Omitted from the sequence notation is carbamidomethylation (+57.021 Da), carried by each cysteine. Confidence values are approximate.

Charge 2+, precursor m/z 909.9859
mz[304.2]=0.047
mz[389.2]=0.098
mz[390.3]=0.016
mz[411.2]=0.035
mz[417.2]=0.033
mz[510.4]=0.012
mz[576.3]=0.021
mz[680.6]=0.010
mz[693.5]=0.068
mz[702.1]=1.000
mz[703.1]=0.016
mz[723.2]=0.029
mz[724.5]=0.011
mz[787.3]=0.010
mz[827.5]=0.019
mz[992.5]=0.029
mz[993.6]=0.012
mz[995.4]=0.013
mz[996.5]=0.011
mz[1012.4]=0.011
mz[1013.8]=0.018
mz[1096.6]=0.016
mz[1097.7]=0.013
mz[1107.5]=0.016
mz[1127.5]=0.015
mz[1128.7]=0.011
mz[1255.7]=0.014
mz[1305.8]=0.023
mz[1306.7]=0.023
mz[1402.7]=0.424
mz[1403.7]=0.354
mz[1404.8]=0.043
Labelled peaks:
- 304.2: b3
- 389.2: a4
- 417.2: b4
- 576.3: y5
- 702.1: y13++
- 723.2: y6
- 827.5: b8
- 992.5: y9
- 993.6: y9 M+1
- 1096.6: b11
- 1097.7: b11 M+1
- 1305.8: y12
- 1306.7: y12 M+1
- 1402.7: y13
- 1403.7: y13 M+1
Sequences that fit:
#1 VFGIPPTDVGIFSVNKE, 99%
Mods: none; Monoisotopic mass: 1817.9564 Da; Error: +0.5 ppm; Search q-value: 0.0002; Protein: Putative proline--tRNA ligase C19C7.06 (prs1, O60155); Taxon: Schizosaccharomyces pombe; Measured neutral mass: 1817.957 Da; Residues whose order the peaks leave open: V1-G3, P6-D8, V9-I11, S13-E17

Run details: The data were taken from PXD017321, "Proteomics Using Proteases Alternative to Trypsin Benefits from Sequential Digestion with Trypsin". The origin of the sample is Schizosaccharomyces pombe OY26. The study compares proteases alternative to trypsin (elastase, AspN, GluC, chymotrypsin, proteinase K), alone or in sequential digestion with trypsin, for protein identification and sequence coverage in fission yeast whole cell lysates. The runs deposited here are replicate digests of one lysate with AspN or GluC. Recorded for this sample: strain: oy26; material: whole cell lysate; extract: in-gel digest with GluC. The sample was digested using Glu-C. Instrument and fragmentation method: LTQ Orbitrap Elite, CID. Fragment masses are of low resolution, good to about 0.5 m/z.